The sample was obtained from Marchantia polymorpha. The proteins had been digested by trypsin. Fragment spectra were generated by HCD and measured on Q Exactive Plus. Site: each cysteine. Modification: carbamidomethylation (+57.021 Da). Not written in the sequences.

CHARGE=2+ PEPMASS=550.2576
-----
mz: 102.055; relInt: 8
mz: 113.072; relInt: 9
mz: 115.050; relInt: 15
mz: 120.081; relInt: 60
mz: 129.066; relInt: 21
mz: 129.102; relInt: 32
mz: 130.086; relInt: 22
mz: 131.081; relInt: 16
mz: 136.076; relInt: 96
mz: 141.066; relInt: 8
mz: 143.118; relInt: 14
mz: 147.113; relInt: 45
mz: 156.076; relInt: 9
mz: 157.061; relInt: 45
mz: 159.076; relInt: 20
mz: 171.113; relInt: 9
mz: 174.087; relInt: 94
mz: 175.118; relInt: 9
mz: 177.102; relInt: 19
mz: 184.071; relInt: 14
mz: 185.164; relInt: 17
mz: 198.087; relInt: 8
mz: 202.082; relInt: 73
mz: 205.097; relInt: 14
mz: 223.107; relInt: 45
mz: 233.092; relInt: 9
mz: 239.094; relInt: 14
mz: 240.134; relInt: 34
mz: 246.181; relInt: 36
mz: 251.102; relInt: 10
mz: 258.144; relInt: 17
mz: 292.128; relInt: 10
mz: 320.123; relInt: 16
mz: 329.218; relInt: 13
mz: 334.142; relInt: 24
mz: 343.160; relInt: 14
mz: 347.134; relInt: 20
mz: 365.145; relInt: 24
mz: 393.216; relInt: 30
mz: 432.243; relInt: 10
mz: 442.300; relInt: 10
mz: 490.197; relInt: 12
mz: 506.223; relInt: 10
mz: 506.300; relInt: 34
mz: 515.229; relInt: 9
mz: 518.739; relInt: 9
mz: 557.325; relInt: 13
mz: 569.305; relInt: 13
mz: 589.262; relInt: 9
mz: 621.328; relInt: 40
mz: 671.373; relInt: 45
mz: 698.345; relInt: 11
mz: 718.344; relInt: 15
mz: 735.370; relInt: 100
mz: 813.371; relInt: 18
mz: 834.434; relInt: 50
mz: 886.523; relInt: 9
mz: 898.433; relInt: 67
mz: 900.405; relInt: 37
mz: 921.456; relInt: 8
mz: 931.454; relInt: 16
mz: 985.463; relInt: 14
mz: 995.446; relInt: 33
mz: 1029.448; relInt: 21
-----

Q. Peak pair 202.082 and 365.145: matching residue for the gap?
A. Observed difference: 163.063. Matching residue: tyrosine (Y). Residue mass: 163.063.

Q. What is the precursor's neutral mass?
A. 1098.501 Da; that is (m/z − 1.00728) times 2.

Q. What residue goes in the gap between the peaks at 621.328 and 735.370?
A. Gap 114.042: asparagine (N), residue mass 114.043.

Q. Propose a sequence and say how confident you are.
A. NSYNDLM[Oxidation]VK (99%)

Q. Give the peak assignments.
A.
129.102	y1-H2O
130.086	y1-NH3
136.076	immonium Y
147.113	y1
174.087	a2
184.071	b2-H2O
202.082	b2
223.107	int(SY-CO)
233.092	int(SY-H2O)
246.181	y2
251.102	int(SY)
329.218	y3-CH4SO
343.160	int(NDL)
347.134	b3-H2O
365.145	b3
393.216	y3
442.300	y4-CH4SO
490.197	int(NDLM[Oxidation])
506.223	int(YNDL)
506.300	y4
557.325	y5-CH4SO
621.328	y5
671.373	y6-CH4SO
718.344	y6-NH3
735.370	y6
834.434	y7-CH4SO
898.433	y7
985.463	y8

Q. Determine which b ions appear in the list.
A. b2 and b3.

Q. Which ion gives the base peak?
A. m/z 735.370 corresponds to y6, i.e. the last 6 residues (NDLMVK), charge 1+.

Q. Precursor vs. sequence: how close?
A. The computed m/z is 550.2581; the error is therefore -0.8 ppm.

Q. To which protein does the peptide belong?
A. Glutamate decarboxylase (Mp_5g24130, A0AAF6BLQ4), residues 521 to 529.